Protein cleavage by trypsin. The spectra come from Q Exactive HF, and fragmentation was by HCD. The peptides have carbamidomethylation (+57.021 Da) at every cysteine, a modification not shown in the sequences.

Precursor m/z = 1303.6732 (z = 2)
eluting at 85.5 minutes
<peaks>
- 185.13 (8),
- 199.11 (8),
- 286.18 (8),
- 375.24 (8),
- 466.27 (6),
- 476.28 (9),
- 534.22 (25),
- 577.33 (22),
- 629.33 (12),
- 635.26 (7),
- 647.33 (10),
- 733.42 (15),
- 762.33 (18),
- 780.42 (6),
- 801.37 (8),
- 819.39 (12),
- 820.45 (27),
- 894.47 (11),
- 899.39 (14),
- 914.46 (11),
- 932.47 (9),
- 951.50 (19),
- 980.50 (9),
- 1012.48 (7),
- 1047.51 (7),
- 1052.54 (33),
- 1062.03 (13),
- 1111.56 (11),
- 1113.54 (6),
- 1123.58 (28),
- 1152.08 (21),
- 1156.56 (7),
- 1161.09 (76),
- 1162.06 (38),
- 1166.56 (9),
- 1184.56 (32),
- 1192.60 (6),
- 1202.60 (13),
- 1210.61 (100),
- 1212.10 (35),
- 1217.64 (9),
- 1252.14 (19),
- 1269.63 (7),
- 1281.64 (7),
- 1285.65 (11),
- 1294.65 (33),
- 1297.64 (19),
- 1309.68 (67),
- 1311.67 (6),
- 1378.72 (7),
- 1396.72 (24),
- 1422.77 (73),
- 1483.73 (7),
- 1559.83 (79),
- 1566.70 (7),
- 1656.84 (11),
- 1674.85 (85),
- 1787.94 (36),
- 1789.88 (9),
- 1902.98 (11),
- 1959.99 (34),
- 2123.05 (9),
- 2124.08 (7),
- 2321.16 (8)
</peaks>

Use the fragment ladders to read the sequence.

From precursor m/z 1303.6732 and charge 2+, the neutral mass comes to 2605.332 Da.

Reading from the C-terminal end, the y series starts at water plus a proton (19.018):
y? 375.24: +356.22 = residues not identified by this step
y? 476.28: +101.04 = T
y? 577.33: +101.05 = T
y? 733.42: +156.09 = tentatively R, or G + V, order unknown
y? 820.45: +87.03 = S
y? 951.50: +131.05 = M
y? 1052.54: +101.04 = T
y? 1123.58: +71.04 = A
y? 1210.61: +87.03 = S
y? 1309.68: +99.07 = V
y? 1422.77: +113.09 = L/I
y? 1559.83: +137.06 = H
y? 1674.85: +115.02 = tentatively D
y? 1787.94: +113.09 = L/I
y? 1902.98: +115.04 = D
y? 1959.99: +57.01 = G
y? 2123.05: +163.06 = Y
y? 2321.16: +198.11 = tentatively P + T, order unknown
Taking the last y ion from MH+ leaves 285.18 = residues not identified by this step

b series, N-terminal residue first, counted from a proton (1.007):
b2 185.13: +184.12 = tentatively A + L/I, order unknown
b3 286.18: +101.05 = T
b? 819.39: +533.21 = residues not identified by this step
b? 932.47: +113.08 = L/I
b? 1047.51: +115.04 = tentatively D
b? 1184.56: +137.05 = H
b? 1297.64: +113.08 = L/I
b? 1396.72: +99.08 = V

Sequence with mass gaps: [184.12 Da]T[198.11 Da]YGDL[115.04 Da]HLVSATMS[156.09 Da]TT[356.22 Da]. Mass does not tell L from I, so L stands for either.

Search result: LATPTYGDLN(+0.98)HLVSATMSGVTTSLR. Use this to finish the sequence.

LA accounts for the 184.12 gap (calc. 184.121).
PT accounts for the 198.11 gap (calc. 198.100).
N(+0.98) accounts for the 115.04 gap (calc. 115.027).
GV accounts for the 156.09 gap (calc. 156.090).
SLR accounts for the 356.22 gap (calc. 356.217).
The peptide's calculated mass is 2605.306 Da.

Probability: 99%
Ion assignments:
185.13	b2
199.11	int(TP)
286.18	b3
375.24	y3
466.27	b5-H2O
476.28	y4
534.22	int(PTYGD)
577.33	y5
629.33	b6-H2O
733.42	y7
780.42	y15 2+
819.39	b8
820.45	y8
894.47	y17 2+
914.46	b9-H2O
932.47	b9
951.50	y9
980.50	y19 2+
1047.51	b10
1052.54	y10
1062.03	y20 2+
1123.58	y11
1152.08	y22-H2O 2+
1156.56	a11
1161.09	y22 2+
1184.56	b11
1192.60	y12-H2O
1202.60	y23-H2O 2+
1210.61	y12
1294.65	p-H2O 2+
1297.64	b12
1309.68	y13
1396.72	b13
1422.77	y14
1559.83	y15
1656.84	y16-H2O
1674.85	y16
1787.94	y17
1902.98	y18
1959.99	y19
2123.05	y20
2321.16	y22